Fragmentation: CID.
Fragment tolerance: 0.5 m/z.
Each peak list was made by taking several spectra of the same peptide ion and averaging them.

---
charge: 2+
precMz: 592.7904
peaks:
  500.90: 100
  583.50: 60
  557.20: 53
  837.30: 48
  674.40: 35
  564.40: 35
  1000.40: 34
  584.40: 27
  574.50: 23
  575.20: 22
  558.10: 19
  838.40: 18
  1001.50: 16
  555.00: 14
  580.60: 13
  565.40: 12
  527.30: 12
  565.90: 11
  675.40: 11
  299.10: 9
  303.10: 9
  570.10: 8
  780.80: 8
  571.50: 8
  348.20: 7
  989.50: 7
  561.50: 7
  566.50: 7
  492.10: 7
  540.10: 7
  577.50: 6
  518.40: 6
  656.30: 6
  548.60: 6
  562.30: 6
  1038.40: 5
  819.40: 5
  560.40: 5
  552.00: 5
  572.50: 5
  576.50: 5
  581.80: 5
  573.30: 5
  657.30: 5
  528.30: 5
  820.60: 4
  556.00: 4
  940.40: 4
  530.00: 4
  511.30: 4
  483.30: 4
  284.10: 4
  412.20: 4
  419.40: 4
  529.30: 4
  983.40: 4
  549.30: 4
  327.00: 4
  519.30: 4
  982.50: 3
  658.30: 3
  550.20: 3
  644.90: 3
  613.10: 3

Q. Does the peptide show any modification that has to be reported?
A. The answer is no.

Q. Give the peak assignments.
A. y2 +HK = 284.10, y4 +NE = 527.30, y5 +F = 674.40, y6 +Y = 837.30, y7 +Y = 1000.40, y7^2+ = 500.90, y8^2+ +L = 557.20, b3 +ALY = 348.20, b4 +Y = 511.30, b8 = 1038.40, y5-H2O = 656.30, y6-H2O = 819.40, y7-H2O = 982.50, y7-NH3 = 983.40, precursor-H2O^2+ = 583.50, y4 M+1 = 528.30, y5 M+1 = 675.40, y6 M+1 = 838.40, y7 M+1 = 1001.50

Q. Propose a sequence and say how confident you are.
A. ALYYFNEHK [99%]

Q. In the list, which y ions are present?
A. y2, y4, y5, y6, y7 and y8.